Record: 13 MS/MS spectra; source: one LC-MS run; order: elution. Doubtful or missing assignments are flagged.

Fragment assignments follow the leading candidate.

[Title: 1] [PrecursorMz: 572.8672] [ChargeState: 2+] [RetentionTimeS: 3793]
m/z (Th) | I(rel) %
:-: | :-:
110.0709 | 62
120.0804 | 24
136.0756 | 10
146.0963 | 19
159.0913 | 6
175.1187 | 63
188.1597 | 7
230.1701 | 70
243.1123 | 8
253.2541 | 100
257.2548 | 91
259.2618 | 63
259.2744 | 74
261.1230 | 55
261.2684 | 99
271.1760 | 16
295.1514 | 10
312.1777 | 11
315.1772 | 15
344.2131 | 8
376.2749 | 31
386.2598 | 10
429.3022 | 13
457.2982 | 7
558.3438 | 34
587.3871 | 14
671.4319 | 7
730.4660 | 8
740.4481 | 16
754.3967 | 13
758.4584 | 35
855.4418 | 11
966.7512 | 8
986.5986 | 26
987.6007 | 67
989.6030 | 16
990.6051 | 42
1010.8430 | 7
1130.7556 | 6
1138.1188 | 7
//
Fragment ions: 175.12: y1 | 230.17: cleaved tag | 271.18: y2-NH3 | 429.30: b2 | 558.34: b3 | 587.39: y5 | 671.43: b4 | 730.47: a5 | 740.45: b5-H2O | 758.46: b5
Best match: K(+229.16)AELSVLR (likely, 70%)
Observed mass: 1143.720 Da

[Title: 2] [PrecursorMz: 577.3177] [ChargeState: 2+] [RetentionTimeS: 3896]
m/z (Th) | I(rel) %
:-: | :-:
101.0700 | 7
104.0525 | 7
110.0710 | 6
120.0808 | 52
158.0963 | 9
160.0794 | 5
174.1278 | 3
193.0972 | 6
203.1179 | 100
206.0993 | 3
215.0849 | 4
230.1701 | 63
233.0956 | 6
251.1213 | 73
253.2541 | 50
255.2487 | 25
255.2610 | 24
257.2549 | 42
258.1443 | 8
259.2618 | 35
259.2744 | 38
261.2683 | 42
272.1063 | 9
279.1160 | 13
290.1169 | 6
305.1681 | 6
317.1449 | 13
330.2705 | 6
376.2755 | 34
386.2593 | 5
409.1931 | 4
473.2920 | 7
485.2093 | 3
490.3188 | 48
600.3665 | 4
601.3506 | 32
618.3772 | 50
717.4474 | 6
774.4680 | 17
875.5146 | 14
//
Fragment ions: 101.07: immonium Q | 104.05: immonium M | 120.08: immonium F | 230.17: cleaved tag | 251.12: a2 | 258.14: TGV internal | 272.11: MTG-H2O internal | 279.12: b2 | 290.12: MTG internal | 376.28: y1 | 473.29: y2-NH3 | 490.32: y2 | 600.37: y3-H2O | 601.35: y3-NH3 | 618.38: y3 | 717.45: y4 | 774.47: y5 | 875.51: y6
Best match: FMTGVQNK(+229.16) (confident, 99%)
Protein: VWFA domain-containing protein (MGAL_10B006511, A0A8B6CSF4)
Residues: 840-847
Observed mass: 1152.621 Da
Residues the ladder does not order: F1-M2

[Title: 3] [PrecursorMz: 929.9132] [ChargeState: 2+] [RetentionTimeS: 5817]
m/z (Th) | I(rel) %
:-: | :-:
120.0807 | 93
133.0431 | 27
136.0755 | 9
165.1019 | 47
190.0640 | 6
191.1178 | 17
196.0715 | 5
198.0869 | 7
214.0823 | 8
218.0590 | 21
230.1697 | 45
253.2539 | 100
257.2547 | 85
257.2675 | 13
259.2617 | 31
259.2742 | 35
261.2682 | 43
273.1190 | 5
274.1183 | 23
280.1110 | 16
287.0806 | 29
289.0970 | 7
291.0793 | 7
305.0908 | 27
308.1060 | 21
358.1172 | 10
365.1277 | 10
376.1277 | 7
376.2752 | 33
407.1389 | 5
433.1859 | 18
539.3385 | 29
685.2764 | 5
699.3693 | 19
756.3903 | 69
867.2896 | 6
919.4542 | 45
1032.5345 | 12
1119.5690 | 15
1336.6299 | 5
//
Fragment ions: 120.08: immonium F | 133.04: immonium C(cam) | 136.08: immonium Y | 230.17: cleaved tag | 273.12: GSAG internal | 280.11: a2 | 287.08: C(+57.02)GS-H2O internal | 289.10: AGC(+57.02) internal | 305.09: C(+57.02)GS internal | 308.11: b2 | 365.13: b3 | 376.13: C(+57.02)GSA internal | 376.28: y1 | 539.34: y2 | 699.37: y3 | 756.39: y4 | 919.45: y5 | 1032.53: y6 | 1119.57: y7 | 1336.63: y9
Best match: FC(+57.02)GSAGC(+57.02)SLYGC(+57.02)YK(+229.16) (confident, 99%)
Observed mass: 1857.812 Da
Residues the ladder does not order: F1-C2, S4-A5, G6-C7

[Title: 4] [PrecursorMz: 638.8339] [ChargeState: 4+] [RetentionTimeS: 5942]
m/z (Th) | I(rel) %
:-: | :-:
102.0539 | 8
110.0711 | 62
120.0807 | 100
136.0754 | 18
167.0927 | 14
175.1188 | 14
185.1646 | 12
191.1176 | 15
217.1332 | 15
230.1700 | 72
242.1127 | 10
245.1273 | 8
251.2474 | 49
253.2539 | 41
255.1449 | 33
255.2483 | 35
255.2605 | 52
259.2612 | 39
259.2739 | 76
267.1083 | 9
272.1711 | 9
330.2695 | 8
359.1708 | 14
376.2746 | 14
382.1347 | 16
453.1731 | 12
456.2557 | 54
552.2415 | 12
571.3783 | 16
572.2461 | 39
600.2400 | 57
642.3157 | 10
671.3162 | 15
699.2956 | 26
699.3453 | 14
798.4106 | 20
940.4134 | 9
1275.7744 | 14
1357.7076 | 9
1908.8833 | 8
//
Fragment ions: 102.05: immonium E | 110.07: immonium H | 120.08: immonium F | 175.12: y1 | 191.12: a2 | 230.17: cleaved tag | 242.11: PGS internal | 255.14: y2-NH3 | 272.17: y2 | 359.17: PFN internal | 382.13: DEH internal | 453.17: ADEH internal | 456.26: y4 | 571.38: NVK(+229.16) internal | 572.25: a5 | 600.24: b5 | 642.32: y6 | 699.35: y7 | 798.41: y8 | 940.41: b9
Best match: FADEHVPGSPFNVK(+229.16)VGGEPSPR (probable, 90%)
Protein: Calponin-homology (CH) domain-containing protein (MGAL_10B092334B, A0A8B6CEG0)
Residues: 2231-2252
Observed mass: 2551.306 Da
Residues the ladder does not order: F1-H5, V6-S9, P10-K14, G17-E18, P19-S20

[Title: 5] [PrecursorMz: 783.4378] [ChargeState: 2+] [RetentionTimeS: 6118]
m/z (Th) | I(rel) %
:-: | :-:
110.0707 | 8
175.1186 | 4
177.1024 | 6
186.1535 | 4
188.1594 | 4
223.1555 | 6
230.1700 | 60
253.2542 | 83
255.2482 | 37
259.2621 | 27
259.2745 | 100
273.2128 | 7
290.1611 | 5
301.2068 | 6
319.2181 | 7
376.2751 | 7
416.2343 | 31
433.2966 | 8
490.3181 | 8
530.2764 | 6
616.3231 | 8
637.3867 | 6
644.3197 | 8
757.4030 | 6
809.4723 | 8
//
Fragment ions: 230.17: cleaved tag | 273.21: a1 | 301.21: b1 | 376.28: y1 | 416.23: b2 | 433.30: y2 | 490.32: y3 | 530.28: b3 | 616.32: a4 | 637.39: y4 | 644.32: b4 | 757.40: b5 | 809.47: y6
Best match: (+229.16)-AN(+0.98)NNIATFGGK(+229.16) (confident, 98%)
Protein: Uncharacterized protein (MGAL_10B079475, A0A8B6GZT6)
Residues: 127-137
Observed mass: 1564.861 Da
Residues the ladder does not order: A6-T7

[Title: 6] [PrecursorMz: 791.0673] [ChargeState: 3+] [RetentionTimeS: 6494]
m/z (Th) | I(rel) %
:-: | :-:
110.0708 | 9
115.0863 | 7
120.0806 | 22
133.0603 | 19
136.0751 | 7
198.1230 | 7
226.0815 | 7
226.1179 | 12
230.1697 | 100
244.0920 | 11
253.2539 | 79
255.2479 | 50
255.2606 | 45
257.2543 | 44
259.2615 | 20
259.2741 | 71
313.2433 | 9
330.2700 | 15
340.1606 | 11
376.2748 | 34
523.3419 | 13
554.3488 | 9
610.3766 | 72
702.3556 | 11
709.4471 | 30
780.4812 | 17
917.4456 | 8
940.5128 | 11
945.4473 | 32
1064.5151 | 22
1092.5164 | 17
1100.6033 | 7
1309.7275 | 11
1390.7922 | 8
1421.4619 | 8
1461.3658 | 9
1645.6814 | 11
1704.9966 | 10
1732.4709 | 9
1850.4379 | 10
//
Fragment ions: 120.08: immonium F | 226.08: b2-H2O | 230.17: cleaved tag | 244.09: b2 | 340.16: PQN internal | 376.27: y1 | 523.34: y2 | 610.38: y3 | 709.45: y4 | 780.48: y5 | 940.51: y6 | 945.45: b6 | 1064.52: a7 | 1092.52: b7
Best match: DQDNDK(+229.16)FPQNC(+57.02)AVSFK(+229.16) (confident, 99%)
Observed mass: 2370.180 Da
Residues the ladder does not order: D1-Q2, D3-K6, P8-N10

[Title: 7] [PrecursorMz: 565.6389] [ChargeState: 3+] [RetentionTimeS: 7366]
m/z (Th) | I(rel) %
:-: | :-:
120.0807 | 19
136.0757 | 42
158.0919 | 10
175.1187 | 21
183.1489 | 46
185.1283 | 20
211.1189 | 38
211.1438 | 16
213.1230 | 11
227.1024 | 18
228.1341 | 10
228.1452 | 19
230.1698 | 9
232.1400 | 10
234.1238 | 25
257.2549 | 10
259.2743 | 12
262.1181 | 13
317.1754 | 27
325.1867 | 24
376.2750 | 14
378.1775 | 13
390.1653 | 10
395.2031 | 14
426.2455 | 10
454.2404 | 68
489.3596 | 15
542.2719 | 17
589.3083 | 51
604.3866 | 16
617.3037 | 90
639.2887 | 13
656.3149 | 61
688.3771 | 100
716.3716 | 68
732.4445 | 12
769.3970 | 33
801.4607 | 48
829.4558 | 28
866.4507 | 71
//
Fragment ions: 120.08: immonium F | 136.08: immonium Y | 158.09: y1-NH3 | 175.12: y1 | 183.15: LP-CO internal | 211.12: b2-NH3 | 211.14: LP internal | 227.10: PE internal | 228.13: IN internal | 228.15: b2 | 232.14: y2 | 234.12: NF-CO internal | 262.12: NF internal | 325.19: PIN internal | 378.18: y3-NH3 | 390.17: PEY internal | 395.20: y3 | 426.25: a4 | 454.24: b4 | 542.27: y4 | 589.31: a5 | 617.30: b5 | 639.29: y5-NH3 | 656.31: y5 | 688.38: a6 | 716.37: b6 | 769.40: y6 | 801.46: a7 | 829.46: b7 | 866.45: y7
Best match: ARPEYVLPINFYGR (confident, 99%)
Observed mass: 1693.895 Da
Residues the ladder does not order: A1-R2, P3-E4

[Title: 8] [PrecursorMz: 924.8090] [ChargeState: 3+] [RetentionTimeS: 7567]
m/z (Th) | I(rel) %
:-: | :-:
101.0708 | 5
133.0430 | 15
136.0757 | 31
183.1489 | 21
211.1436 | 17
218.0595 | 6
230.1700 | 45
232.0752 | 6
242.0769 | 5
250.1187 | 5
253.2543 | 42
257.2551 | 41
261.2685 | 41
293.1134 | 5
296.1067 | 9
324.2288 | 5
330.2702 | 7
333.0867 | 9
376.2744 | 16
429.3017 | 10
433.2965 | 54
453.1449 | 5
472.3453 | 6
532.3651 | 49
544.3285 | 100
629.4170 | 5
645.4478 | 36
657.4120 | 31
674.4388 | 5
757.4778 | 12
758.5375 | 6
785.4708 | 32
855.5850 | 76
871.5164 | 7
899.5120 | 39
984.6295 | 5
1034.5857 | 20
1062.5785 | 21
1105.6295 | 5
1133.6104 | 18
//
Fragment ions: 101.07: immonium Q | 133.04: immonium C(cam) | 136.08: immonium Y | 183.15: PL-CO internal | 211.14: PL internal | 218.06: GC(+57.02) internal | 230.17: cleaved tag | 232.08: AC(+57.02) internal | 293.11: YE internal | 324.23: PLL internal | 330.27: a1 | 333.09: C(+57.02)DG internal | 376.27: y1 | 429.30: b2 | 433.30: y2 | 453.14: C(+57.02)YE internal | 532.37: y3 | 544.33: b3 | 629.42: a4 | 645.45: y4 | 657.41: b4 | 757.48: a5 | 758.54: y5 | 785.47: b5 | 855.59: y6 | 871.52: a6 | 899.51: b6 | 984.63: y7 | 1034.59: a7 | 1062.58: b7 | 1133.61: b8
Best match: K(+229.16)ADIQNYAC(+57.02)DGC(+57.02)YEPLLVGK(+229.16) (confident, 98%)
Protein: PFL domain-containing protein (MGAL_10B084225, A0A8B6H7L8)
Residues: 384-403
Observed mass: 2771.405 Da
Residues the ladder does not order: K1-A2, C9-Y13

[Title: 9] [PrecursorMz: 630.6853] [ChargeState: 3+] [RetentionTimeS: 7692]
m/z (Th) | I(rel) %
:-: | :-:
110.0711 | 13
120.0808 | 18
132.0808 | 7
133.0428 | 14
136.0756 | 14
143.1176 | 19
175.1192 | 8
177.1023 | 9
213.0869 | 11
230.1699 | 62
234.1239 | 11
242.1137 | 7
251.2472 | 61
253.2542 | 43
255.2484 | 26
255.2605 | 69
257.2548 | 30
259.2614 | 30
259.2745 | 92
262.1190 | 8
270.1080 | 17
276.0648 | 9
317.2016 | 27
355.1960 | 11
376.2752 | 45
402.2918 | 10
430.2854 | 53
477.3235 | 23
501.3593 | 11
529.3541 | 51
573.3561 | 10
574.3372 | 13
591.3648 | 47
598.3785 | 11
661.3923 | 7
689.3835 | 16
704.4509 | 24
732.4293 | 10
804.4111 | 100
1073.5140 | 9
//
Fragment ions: 133.04: immonium C(cam) | 213.09: DP internal | 230.17: cleaved tag | 270.11: PN(+0.98)G internal | 276.06: C(+57.02)D internal | 317.20: b1 | 376.28: y1 | 402.29: a2 | 430.29: b2 | 477.32: y2 | 501.36: a3 | 529.35: b3 | 573.36: y3-H2O | 574.34: y3-NH3 | 591.36: y3 | 661.39: a4 | 689.38: b4 | 704.45: y4 | 804.41: b5 | 1073.51: b8
Best match: (+229.16)-SLVC(+57.02)DPN(+0.98)GLLNTK(+229.16) (probable, 90%)
Observed mass: 1889.034 Da
Residues the ladder does not order: P6-G8

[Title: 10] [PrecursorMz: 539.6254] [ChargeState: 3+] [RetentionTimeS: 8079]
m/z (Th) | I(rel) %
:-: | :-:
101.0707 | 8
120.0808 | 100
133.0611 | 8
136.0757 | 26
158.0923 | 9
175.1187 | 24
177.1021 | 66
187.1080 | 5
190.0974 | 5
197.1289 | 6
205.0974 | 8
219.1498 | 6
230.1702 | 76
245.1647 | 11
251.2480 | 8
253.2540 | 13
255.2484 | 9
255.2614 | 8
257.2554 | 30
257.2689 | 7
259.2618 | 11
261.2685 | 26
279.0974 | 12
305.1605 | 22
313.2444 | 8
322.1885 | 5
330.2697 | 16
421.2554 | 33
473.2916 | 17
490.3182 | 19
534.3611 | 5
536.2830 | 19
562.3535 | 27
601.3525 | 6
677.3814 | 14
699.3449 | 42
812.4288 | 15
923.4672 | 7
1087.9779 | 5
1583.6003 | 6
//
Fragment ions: 101.07: immonium Q | 120.08: immonium F | 136.08: immonium Y | 158.09: y1-NH3 | 175.12: y1 | 177.10: a2 | 205.10: b2 | 230.17: cleaved tag | 279.10: YD internal | 305.16: y2-NH3 | 322.19: y2 | 421.26: y3 | 473.29: K(+229.16)D internal | 534.36: a3 | 536.28: y4 | 562.35: b3 | 601.35: K(+229.16)DQ internal | 677.38: b4 | 699.34: y5 | 812.43: y6 | 923.47: y7-NH3
Best match: GFK(+229.16)DQIYDVFR (confident, 99%)
Protein: RNA helicase (MGAL_10B032389, A0A8B6F7Z1)
Residues: 344-354
Observed mass: 1615.854 Da
Residues the ladder does not order: G1-F2

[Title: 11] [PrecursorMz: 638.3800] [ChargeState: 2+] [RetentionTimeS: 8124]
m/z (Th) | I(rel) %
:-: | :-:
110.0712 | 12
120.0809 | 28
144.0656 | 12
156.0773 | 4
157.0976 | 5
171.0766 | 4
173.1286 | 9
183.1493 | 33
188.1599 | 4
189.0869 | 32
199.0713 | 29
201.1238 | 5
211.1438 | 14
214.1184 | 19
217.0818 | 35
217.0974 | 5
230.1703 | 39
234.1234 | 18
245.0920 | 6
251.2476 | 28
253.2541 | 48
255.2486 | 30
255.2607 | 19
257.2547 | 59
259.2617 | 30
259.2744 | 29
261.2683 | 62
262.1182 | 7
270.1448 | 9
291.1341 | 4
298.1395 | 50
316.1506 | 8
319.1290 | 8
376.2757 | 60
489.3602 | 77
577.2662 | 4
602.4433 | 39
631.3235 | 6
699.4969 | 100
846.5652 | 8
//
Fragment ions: 120.08: immonium F | 173.13: TV-CO internal | 183.15: PI-CO internal | 189.09: a2 | 199.07: b2-H2O | 201.12: TV internal | 211.14: PI internal | 214.12: VN internal | 217.08: b2 | 230.17: cleaved tag | 234.12: NF-CO internal | 262.12: NF internal | 298.14: b3-H2O | 316.15: b3 | 376.28: y1 | 489.36: y2 | 577.27: b5 | 602.44: y3 | 699.50: y4 | 846.57: y5
Best match: DTVNFPILK(+229.16) (confident, 99%)
Observed mass: 1274.745 Da
Residues the ladder does not order: D1-T2

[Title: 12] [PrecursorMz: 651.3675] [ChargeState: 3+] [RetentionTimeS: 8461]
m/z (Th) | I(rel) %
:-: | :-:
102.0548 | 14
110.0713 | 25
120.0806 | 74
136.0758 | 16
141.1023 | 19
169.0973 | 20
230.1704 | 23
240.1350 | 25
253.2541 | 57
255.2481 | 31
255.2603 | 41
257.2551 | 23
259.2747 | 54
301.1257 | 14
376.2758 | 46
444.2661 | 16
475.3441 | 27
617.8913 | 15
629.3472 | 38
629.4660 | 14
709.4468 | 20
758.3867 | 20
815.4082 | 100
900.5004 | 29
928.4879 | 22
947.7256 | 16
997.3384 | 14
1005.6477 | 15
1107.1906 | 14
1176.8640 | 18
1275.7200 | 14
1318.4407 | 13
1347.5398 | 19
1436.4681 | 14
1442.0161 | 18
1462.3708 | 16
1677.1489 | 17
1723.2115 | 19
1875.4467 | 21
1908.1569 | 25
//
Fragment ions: 102.05: immonium E | 120.08: immonium F | 136.08: immonium Y | 230.17: cleaved tag | 240.14: PAA internal | 376.28: y1 | 444.27: b2 | 475.34: y2 | 629.35: b4 | 709.45: y4 | 758.39: b5 | 815.41: b6 | 900.50: a7 | 928.49: b7
Best match: (+229.16)-VN(+0.98)GQEGIFPAAYVK(+229.16) (confident, 98%)
Protein: Growth factor receptor-binding protein 2 (MGAL_10B069296, A0A8B6FJI3)
Residues: 203-216
Observed mass: 1951.081 Da
Residues the ladder does not order: V1-N2, G3-Q4, F8-A10, A11-Y12

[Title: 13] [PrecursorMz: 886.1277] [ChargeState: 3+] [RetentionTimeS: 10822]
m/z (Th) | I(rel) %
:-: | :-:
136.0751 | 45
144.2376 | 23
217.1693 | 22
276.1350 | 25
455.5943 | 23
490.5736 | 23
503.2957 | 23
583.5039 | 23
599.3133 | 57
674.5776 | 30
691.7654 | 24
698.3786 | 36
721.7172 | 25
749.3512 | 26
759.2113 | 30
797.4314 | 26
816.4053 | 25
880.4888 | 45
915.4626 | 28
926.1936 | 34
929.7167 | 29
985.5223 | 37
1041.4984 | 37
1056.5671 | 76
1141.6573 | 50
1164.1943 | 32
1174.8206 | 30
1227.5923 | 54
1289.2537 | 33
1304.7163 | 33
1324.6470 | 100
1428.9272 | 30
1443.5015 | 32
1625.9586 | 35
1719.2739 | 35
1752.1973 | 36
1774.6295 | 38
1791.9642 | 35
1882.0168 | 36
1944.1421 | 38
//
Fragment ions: 136.08: immonium Y | 599.31: b5 | 698.38: b6 | 880.49: b8-H2O | 985.52: b9 | 1041.50: y8 | 1056.57: b10 | 1227.59: y10 | 1324.65: y11
Best match: IRDVDVLSSALYPSVTDDFLQFR (probable, 90%)
Protein: Pyruvate carboxylase (MGAL_10B041924, A0A8B6G4G5)
Residues: 568-590
Observed mass: 2655.361 Da
Residues the ladder does not order: I1-D5, L7-S9, L11-Y12, S14-V15, T16-R23

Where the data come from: Species sampled: Mytilus galloprovincialis. Mediterranean mussels were challenged with waterborne Vibrio splendidus for 24 hours and hemolymph proteomes were compared with unchallenged controls. Hemocytes and serum were analysed separately, each as a TMT 10-plex of 5 control and 5 infected pools, fractionated into 8 high-pH fractions. Hemolymph pools centrifuged into hemocytes and serum; urea/thiourea/CHAPS lysis, acetone precipitation, TCEP/IAA, trypsin digestion; TMT-10plex labelling (5 control, 5 infected), high-pH reversed-phase fractionation into 8 fractions; nanoLC-MS/MS on LTQ-Orbitrap Elite. Experimental condition: run type: fraction series; material: hemocytes; tmt mix: 5 control and 5 Vibrio splendidus infected pools; fraction: high pH fraction 5. For digestion, trypsin was used. Spectra from LTQ Orbitrap Elite.